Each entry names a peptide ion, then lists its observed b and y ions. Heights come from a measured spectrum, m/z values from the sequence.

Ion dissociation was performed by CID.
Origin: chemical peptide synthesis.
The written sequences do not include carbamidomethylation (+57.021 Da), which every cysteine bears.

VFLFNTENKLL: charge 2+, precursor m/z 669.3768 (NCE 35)
(245.19, 8) = y2
(247.14, 10) = b2
(308.69, 1) = y5++
(359.21, 1) = y6++
(360.23, 12) = b3
(373.28, 4) = y3
(487.32, 4) = y4
(507.30, 9) = b4
(546.31, 8) = y9++
(547.29, 69) = b9++
(603.83, 100) = b10++
(616.37, 5) = y5
(621.34, 7) = b5
(717.41, 6) = y6
(722.39, 10) = b6
(831.46, 11) = y7
(851.43, 4) = b7
(965.47, 5) = b8
(978.53, 11) = y8
(1091.61, 11) = y9
(1093.57, 52) = b9
(1206.65, 13) = b10
(1238.68, 1) = y10

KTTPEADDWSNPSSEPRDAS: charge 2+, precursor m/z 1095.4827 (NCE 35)
(331.20, 1) = b3
(428.25, 1) = b4
(448.22, 1) = y4
(530.24, 1) = y10++
(545.27, 65) = y5
(557.29, 3) = b5
(566.25, 1) = b10++
(623.27, 1) = b11++
(628.33, 3) = b6
(674.31, 7) = y6
(715.32, 1) = b13++
(724.31, 1) = y13++
(743.36, 24) = b7
(758.83, 1) = b14++
(761.34, 11) = y7
(817.34, 1) = y15++
(823.35, 2) = b15++
(848.37, 8) = y8
(858.38, 54) = b8
(930.39, 32) = y17++
(945.43, 100) = y9
(949.93, 7) = b17++
(980.91, 10) = y18++
(1007.44, 38) = b18++
(1031.44, 6) = y19++
(1042.96, 18) = b19++
(1044.46, 8) = b9
(1059.47, 27) = y10
(1131.50, 6) = b10
(1146.50, 34) = y11
(1245.54, 30) = b11
(1332.58, 99) = y12
(1342.59, 3) = b12
(1429.62, 7) = b13
(1447.61, 53) = y13
(1516.66, 4) = b14
(1562.64, 16) = y14
(1633.67, 19) = y15
(1645.70, 32) = b15
(1742.75, 1) = b16
(1762.72, 2) = y16
(1859.77, 38) = y17
(1898.85, 1) = b17
(1960.82, 7) = y18

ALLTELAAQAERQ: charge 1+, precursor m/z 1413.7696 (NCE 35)
(399.26, 1) = b4
(432.22, 4) = y3
(503.26, 6) = y4
(528.30, 8) = b5
(631.32, 6) = y5
(641.39, 13) = b6
(702.35, 12) = y6
(712.42, 24) = b7
(773.39, 10) = y7
(783.46, 18) = b8
(886.47, 100) = y8
(911.52, 13) = b9
(982.56, 13) = b10
(1015.52, 9) = y9
(1111.60, 4) = b11
(1116.56, 10) = y10
(1229.65, 3) = y11
(1267.70, 50) = b12

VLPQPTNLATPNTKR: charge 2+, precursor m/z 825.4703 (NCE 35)
(303.21, 1) = y2
(310.21, 1) = b3
(394.22, 1) = y7++
(404.26, 1) = y3
(438.27, 1) = b4
(507.79, 1) = y9++
(518.30, 1) = y4
(535.32, 1) = b5
(558.31, 1) = y10++
(606.84, 13) = y11++
(615.36, 5) = y5
(636.37, 1) = b6
(670.87, 1) = y12++
(716.40, 3) = y6
(719.39, 100) = y13++
(738.41, 1) = b14++
(750.41, 1) = b7
(775.94, 4) = y14++
(787.44, 4) = y7
(863.50, 1) = b8
(900.53, 2) = y8
(934.54, 1) = b9
(1014.57, 1) = y9
(1035.58, 1) = b10
(1115.62, 1) = y10
(1132.64, 1) = b11
(1212.67, 16) = y11
(1246.68, 1) = b12
(1340.73, 1) = y12
(1347.73, 1) = b13
(1437.78, 2) = y13

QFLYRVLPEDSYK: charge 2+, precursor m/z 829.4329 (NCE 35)
(276.13, 2) = b2
(310.18, 6) = y2
(389.22, 3) = b3
(397.21, 37) = y3
(426.21, 1) = y7++
(460.77, 1) = b7++
(509.30, 1) = b8++
(512.24, 22) = y4
(552.28, 3) = b4
(631.33, 3) = b10++
(635.33, 3) = y10++
(641.28, 3) = y5
(708.38, 9) = b5
(738.33, 95) = y6
(756.38, 8) = b12++
(765.40, 35) = y12++
(807.45, 43) = b6
(851.41, 13) = y7
(920.54, 100) = b7
(950.48, 7) = y8
(1017.59, 3) = b8
(1106.58, 7) = y9
(1146.63, 21) = b9
(1261.66, 45) = b10
(1269.65, 8) = y10
(1348.69, 10) = b11
(1382.73, 3) = y11
(1511.75, 14) = b12
(1529.80, 4) = y12

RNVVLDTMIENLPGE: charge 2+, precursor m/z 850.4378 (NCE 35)
(271.15, 1) = b2
(302.13, 38) = y3
(370.22, 1) = b3
(415.22, 6) = y4
(465.25, 1) = b8++
(469.29, 5) = b4
(521.79, 2) = b9++
(529.26, 3) = y5
(582.37, 6) = b5
(586.31, 9) = b10++
(643.33, 10) = b11++
(658.30, 7) = y6
(697.40, 6) = b6
(699.87, 34) = b12++
(748.40, 13) = b13++
(771.39, 8) = y7
(776.91, 34) = b14++
(798.45, 7) = b7
(902.43, 3) = y8
(929.49, 9) = b8
(1003.48, 4) = y9
(1042.57, 22) = b9
(1118.50, 3) = y10
(1171.61, 10) = b10
(1231.59, 3) = y11
(1285.66, 9) = b11
(1330.66, 1) = y12
(1398.74, 100) = b12
(1552.82, 1) = b14

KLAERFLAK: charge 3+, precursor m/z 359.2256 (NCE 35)
(147.11, 6) = y1
(157.12, 1) = b3++
(166.12, 1) = y3++
(218.15, 2) = y2
(239.65, 1) = y4++
(242.19, 1) = b2
(299.69, 1) = b5++
(313.22, 1) = b3
(317.71, 5) = y5++
(331.23, 1) = y3
(373.22, 1) = b6++
(382.23, 1) = y6++
(417.75, 46) = y7++
(429.76, 2) = b7++
(465.28, 33) = b8++
(474.29, 100) = y8++
(478.30, 1) = y4
(598.37, 1) = b5
(634.40, 1) = y5
(745.44, 1) = b6
(763.45, 1) = y6
(834.48, 1) = y7

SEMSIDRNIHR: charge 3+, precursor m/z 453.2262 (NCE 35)
(156.59, 1) = y2++
(175.12, 1) = y1
(213.13, 1) = y3++
(217.08, 11) = b2
(270.16, 1) = y4++
(312.18, 1) = y2
(348.12, 3) = b3
(348.21, 3) = y5++
(405.72, 3) = y6++
(410.19, 1) = b7++
(425.26, 2) = y3
(435.15, 2) = b4
(462.26, 2) = y7++
(467.21, 1) = b8++
(505.78, 16) = y8++
(523.75, 1) = b9++
(539.30, 1) = y4
(548.24, 1) = b5
(571.30, 100) = y9++
(592.28, 1) = b10++
(635.82, 2) = y10++
(663.27, 1) = b6
(695.41, 1) = y5
(810.43, 1) = y6
(819.37, 1) = b7
(923.52, 1) = y7
(933.41, 1) = b8
(1046.49, 1) = b9

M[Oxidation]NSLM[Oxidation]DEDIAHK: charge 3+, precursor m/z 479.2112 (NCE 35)
(147.11, 8) = y1
(234.65, 18) = y4++
(262.09, 31) = b2
(284.17, 9) = y2
(292.16, 14) = y5++
(349.12, 14) = b3
(355.21, 28) = y3
(356.68, 45) = y6++
(414.20, 42) = y7++
(462.20, 29) = b4
(468.29, 40) = y4
(487.72, 55) = y8++
(544.26, 74) = y9++
(583.32, 52) = y5
(587.77, 100) = y10++
(609.24, 17) = b5
(644.80, 66) = y11++
(645.26, 66) = b11++
(712.36, 11) = y6
(724.26, 21) = b6
(827.39, 15) = y7
(853.31, 3) = b7
(968.33, 12) = b8
(974.42, 3) = y8
(1081.42, 1) = b9
(1087.51, 1) = y9
(1152.45, 1) = b10